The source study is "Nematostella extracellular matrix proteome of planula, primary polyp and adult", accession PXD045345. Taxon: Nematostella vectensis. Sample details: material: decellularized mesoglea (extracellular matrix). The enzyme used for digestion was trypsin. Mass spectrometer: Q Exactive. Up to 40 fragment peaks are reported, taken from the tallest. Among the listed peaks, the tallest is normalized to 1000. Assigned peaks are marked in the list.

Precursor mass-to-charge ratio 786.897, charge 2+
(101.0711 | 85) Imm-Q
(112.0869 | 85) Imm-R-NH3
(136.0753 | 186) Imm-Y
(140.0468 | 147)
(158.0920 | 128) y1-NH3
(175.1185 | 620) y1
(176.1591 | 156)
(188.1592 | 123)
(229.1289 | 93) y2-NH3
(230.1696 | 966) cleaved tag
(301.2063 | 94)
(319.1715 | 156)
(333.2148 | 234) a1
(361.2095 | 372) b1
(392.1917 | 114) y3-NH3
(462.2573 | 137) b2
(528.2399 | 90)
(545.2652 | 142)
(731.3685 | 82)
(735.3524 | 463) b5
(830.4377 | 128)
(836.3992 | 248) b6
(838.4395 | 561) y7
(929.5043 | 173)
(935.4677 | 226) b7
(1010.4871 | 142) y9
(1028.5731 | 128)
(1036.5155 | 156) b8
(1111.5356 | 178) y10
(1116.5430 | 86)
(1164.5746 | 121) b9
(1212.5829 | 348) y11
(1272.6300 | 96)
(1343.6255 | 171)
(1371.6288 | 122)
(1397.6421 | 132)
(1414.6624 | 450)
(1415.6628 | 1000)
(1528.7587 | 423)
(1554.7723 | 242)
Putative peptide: [TMT6plex]-MTTGDTVTQYAR
Estimated confidence: high
Runners-up: -
Elemental formula: C63[13C]4H110N17[15N]O23S | Calculated mass: 1571.7816 Da | Intensity explained: 57% | Precursor neutral mass: 1571.779 Da